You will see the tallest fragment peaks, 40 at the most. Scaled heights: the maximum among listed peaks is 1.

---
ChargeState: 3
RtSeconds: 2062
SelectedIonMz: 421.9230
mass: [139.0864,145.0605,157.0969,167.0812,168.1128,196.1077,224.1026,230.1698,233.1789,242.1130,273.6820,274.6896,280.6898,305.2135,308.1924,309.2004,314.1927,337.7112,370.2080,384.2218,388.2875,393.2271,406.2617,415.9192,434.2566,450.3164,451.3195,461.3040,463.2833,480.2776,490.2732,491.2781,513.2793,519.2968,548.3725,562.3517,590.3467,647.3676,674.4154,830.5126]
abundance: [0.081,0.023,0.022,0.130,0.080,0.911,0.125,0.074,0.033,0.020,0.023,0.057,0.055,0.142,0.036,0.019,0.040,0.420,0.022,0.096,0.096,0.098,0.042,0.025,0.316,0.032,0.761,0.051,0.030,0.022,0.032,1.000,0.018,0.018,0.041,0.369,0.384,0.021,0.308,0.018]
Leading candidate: [+304.2071]-EGVGS[-18.0106]PK[+304.2071] 90%
Modifications: a TMTpro tag on the N-terminus, dehydration on S5 and a TMTpro tag on K7; Elemental formula: C44[13C]14H96N10[15N]4O16; Calculated monoisotopic mass: 1262.7480 Da; Matched intensity: 71%; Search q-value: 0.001; Protein: E3 ubiquitin-protein ligase UBR4 (UBR4, Q5T4S7); Precursor neutral mass: 1262.747 Da
Fragment annotation: 491.28 b2, 451.32 y1, 337.71 y4²⁺, 590.35 b3, 562.35 a3, 434.26 b1, 674.42 y4, 305.21 tag ion, 167.08 internal-S[-18.0106]P, 224.10 internal-GS[-18.0106]P, 139.09 internal-S[-18.0106]P-CO, 274.69 y2²⁺, 406.26 a1, 548.37 y2, 463.28 a2, 415.92 precursor-H2O³⁺, 157.10 internal-GV, 647.37 b4, 309.20 y3²⁺, 830.51 y6

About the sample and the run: Sampled organism(s): Homo sapiens. Recorded for this sample: run type: fraction series; extract: Fe-NTA phosphopeptide enrichment; fraction: 4. The peptides result from digestion with trypsin. Recorded with HCD fragmentation (instrument: Orbitrap Ascend).